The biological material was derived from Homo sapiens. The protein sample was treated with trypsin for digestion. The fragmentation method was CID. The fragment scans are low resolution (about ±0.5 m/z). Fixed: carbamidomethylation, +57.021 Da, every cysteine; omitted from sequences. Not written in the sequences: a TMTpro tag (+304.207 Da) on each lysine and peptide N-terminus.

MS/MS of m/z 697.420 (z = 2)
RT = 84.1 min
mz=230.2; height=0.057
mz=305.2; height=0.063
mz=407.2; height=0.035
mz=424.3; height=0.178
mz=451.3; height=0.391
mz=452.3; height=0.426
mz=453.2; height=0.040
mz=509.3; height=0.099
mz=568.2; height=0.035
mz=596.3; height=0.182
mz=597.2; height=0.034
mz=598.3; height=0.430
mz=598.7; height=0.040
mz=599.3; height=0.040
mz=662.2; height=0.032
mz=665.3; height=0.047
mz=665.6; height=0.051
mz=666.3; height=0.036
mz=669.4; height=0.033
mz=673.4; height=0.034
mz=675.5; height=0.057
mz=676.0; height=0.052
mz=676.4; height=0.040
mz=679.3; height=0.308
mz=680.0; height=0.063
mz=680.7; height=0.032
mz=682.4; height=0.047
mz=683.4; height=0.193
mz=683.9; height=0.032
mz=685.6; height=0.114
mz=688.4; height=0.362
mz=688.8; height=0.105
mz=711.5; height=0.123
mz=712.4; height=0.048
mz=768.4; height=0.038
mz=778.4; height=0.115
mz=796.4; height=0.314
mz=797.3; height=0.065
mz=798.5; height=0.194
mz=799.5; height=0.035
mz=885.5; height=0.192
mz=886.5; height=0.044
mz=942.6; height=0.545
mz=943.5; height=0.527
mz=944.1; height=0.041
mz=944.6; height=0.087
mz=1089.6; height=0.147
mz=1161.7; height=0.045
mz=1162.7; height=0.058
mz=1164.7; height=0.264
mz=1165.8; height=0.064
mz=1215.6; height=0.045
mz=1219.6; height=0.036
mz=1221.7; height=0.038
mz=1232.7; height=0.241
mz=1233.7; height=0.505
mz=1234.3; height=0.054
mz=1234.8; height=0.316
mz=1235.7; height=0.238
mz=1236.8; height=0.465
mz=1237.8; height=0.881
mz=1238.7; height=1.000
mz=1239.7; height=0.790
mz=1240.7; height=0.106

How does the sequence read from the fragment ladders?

For precursor m/z 697.420 and charge 2+: neutral mass 1392.825 Da.

The y ions, taken from the C-terminus, build up from water plus a proton (19.018):
y1 451.3: +432.3 = K(+304.21)
y2 598.3: +147.0 = F
y3 711.5: +113.2 = L/I
y4 798.5: +87.0 = S
y5 885.5: +87.0 = S
y6 942.6: +57.1 = G
Subtracting the last y ion from MH+: 451.2 = F with the terminal +304.21

b ions: N-terminus first, starting mass one proton (1.007):
b1 452.3: +451.3 = F with the terminal +304.21
b2 509.3: +57.0 = G
b3 596.3: +87.0 = S
b4 683.4: +87.1 = S
b5 796.4: +113.0 = L/I
Subtracting water and the last b ion from MH+: 579.4 = a gap that fits F + K(+304.21), or K(+304.21) + M(+15.99) (order open)

The sequence assigned to this spectrum is FGSSLFK, and its computed mass is 1392.826 Da. The steps do not tell L from I, so the letters chosen there are not shown by the ladders.

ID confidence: 0.99
Fragment matches: a1 424.3; y1 451.3; b1 452.3; b1 13C 453.2; b2 509.3; a3 568.2; b3 596.3; b3 13C 597.2; y2 598.3; b4-H2O 665.3; b4 683.4; prec-H2O++ 688.4; y3 711.5; y3 13C 712.4; b5-H2O 778.4; b5 796.4; b5 13C 797.3; y4 798.5; y4 13C 799.5; y5 885.5; y5 13C 886.5; y6 942.6